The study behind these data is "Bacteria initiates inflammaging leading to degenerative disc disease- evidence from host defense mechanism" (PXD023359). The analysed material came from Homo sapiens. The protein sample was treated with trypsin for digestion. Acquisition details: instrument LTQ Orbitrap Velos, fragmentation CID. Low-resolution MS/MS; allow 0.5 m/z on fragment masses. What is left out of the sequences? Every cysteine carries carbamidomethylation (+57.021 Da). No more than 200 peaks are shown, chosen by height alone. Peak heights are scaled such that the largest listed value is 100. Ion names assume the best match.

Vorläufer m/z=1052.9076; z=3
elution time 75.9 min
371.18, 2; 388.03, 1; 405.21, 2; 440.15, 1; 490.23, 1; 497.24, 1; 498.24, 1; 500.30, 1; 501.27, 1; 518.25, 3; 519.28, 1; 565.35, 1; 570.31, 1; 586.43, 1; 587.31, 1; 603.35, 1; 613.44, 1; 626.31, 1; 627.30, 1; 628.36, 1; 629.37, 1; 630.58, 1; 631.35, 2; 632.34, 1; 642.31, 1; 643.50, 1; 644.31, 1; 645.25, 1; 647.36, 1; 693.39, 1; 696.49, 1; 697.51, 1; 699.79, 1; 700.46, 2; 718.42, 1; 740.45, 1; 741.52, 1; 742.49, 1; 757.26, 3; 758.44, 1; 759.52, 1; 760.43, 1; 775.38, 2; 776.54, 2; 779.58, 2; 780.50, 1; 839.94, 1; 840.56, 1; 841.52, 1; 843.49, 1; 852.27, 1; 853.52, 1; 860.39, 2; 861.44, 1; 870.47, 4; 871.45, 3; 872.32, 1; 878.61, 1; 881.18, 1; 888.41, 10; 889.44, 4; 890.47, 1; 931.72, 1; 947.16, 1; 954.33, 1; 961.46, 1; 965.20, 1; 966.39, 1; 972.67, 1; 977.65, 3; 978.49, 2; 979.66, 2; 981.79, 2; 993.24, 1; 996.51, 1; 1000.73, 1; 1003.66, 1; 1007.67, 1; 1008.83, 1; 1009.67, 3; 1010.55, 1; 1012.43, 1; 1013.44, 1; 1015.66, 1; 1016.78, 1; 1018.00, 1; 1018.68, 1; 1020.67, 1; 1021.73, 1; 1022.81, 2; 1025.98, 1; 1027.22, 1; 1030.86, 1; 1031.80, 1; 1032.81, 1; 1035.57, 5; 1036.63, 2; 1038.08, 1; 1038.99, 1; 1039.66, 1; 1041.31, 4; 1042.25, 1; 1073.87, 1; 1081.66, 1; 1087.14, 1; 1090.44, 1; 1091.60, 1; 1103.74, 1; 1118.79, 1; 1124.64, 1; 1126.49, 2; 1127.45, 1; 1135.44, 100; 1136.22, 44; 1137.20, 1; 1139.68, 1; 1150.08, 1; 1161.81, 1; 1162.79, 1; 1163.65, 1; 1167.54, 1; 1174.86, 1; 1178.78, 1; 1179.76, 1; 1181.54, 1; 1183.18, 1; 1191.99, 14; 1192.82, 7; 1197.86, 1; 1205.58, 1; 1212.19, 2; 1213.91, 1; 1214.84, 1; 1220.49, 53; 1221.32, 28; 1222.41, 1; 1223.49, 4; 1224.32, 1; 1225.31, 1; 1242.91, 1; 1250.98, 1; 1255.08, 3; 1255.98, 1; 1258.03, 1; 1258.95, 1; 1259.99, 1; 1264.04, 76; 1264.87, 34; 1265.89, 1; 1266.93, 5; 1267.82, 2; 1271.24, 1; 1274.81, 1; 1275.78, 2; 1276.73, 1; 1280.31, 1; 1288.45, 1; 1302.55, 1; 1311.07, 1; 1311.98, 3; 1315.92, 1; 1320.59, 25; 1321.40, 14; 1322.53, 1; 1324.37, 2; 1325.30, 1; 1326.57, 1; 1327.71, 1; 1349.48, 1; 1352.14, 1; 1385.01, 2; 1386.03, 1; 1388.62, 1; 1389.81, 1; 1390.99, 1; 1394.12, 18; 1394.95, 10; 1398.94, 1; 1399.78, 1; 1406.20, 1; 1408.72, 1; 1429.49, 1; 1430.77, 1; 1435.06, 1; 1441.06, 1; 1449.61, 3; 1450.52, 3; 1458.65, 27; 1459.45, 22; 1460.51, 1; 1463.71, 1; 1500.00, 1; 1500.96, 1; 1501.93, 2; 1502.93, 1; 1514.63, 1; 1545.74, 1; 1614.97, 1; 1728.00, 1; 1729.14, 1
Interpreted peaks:
- 977.65: y7
- 1135.44: y19(2+)
- 1191.99: y20(2+) +L
- 1220.49: y21(2+) +G
- 1264.04: y22(2+) +S
- 1320.59: y23(2+) +L
- 1394.12: y24(2+) +F
- 1458.65: y25(2+) +E
- 518.25: b4
- 631.35: b5 +L
- 775.38: b7 +SG
- 888.41: b8 +L
- 870.47: b8-H2O
- 860.39: a8
- 519.28: b4 iso1
- 632.34: b5 iso1
- 776.54: b7 iso1
- 889.44: b8 iso1
- 978.49: y7 iso1
Putative peptide: IQEFLSGLPEDTVLLLLNAIHFQGFWR [high, 99%]
Modified residues: none; Monoisotopic mass: 3155.6808 Da; Mass error: +6.4 ppm; Intensity explained: 49%; Cleavages seen: 8 of 26; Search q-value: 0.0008; Species: Homo sapiens; Measured neutral mass: 3155.701 Da; Residues the ladder does not order: I1-Q2, P9-I20, H21-R27